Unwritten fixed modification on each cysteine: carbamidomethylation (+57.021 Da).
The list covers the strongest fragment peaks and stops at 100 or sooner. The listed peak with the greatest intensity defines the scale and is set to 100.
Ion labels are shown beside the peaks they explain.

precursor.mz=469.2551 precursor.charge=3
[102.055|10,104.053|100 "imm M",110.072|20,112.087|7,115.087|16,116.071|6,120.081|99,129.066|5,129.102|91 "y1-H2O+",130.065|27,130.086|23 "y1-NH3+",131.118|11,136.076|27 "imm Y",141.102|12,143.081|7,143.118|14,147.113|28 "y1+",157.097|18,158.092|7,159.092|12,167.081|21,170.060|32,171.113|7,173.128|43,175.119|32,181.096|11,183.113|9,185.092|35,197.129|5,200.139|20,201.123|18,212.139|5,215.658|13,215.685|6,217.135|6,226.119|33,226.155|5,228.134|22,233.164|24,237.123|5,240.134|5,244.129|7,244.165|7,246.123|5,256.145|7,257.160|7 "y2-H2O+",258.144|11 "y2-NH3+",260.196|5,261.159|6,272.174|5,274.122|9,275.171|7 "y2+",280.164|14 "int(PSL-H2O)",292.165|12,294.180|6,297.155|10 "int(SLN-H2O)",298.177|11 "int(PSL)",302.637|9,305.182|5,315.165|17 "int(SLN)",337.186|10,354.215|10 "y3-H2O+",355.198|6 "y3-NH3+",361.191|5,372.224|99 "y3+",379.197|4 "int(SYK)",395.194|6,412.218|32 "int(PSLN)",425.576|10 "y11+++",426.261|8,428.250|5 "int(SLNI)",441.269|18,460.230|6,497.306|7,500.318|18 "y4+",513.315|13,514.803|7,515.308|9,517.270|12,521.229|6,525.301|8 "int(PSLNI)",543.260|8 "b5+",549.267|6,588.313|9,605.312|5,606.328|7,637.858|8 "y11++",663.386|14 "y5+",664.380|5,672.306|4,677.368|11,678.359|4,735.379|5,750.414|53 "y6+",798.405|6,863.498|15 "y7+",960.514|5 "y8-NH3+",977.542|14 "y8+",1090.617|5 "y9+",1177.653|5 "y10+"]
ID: MPSLNISYKPQK
Assignment confidence: firm, 99%
Other contenders: none found
Monoisotopic mass: 1404.7435 Da | Bonds covered: 11 of 11 | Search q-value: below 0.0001 | Protein match: ATP binding cassette sub family E (EmuJ_001052900, A0A068YE03) | Observed mass: 1404.743 Da | Stretches of unproven order: none

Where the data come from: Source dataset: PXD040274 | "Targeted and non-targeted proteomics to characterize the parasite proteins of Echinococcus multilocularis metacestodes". The sample derives from Echinococcus multilocularis. Sample conditions: material: metacestode vesicle tissue; method: nanoLC C18, Q Exactive, data-dependent label-free. Proteins were subjected to digestion with trypsin. Spectra were acquired by HCD fragmentation.